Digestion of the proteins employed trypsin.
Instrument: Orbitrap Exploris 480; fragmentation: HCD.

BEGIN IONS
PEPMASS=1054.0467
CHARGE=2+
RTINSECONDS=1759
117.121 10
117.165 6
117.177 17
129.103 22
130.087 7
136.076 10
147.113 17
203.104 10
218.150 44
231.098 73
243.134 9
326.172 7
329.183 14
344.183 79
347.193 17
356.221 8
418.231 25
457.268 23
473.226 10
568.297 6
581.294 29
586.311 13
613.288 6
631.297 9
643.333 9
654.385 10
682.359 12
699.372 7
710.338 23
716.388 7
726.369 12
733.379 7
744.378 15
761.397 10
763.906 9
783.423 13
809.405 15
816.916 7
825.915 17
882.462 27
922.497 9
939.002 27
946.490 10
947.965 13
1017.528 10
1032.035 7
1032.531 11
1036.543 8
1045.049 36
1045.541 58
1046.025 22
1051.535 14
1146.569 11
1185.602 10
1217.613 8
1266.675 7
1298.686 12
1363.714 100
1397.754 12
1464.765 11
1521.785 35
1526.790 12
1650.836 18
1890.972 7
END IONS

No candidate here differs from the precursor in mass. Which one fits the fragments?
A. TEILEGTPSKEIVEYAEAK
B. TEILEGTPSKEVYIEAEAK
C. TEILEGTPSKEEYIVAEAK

A

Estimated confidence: almost certain, 99%
What each peak is:
129.103,y1-H2O
130.087,y1-NH3
136.076,imm Y
147.113,y1
203.104,a2
218.150,y2
231.098,b2
243.134,internal EI
326.172,b3-H2O
329.183,y3-H2O
344.183,b3
347.193,y3
356.221,internal EIL
418.231,y4
457.268,b4
568.297,b5-H2O
581.294,y5
586.311,b5
643.333,b6
654.385,internal PSKEIV
682.359,y12^2
710.338,y6
716.388,a7
726.369,b7-H2O
744.378,b7
761.397,y14^2
763.906,b14^2
809.405,y7
816.916,y15-H2O^2
825.915,y15^2
882.462,y16^2
922.497,y8
939.002,y17^2
1045.049,precursor-H2O^2
1045.541,precursor-NH3^2
1051.535,y9
1185.602,b11
1298.686,b12
1363.714,y12
1397.754,b13
1464.765,y13
1521.785,y14
1526.790,b14
1650.836,y15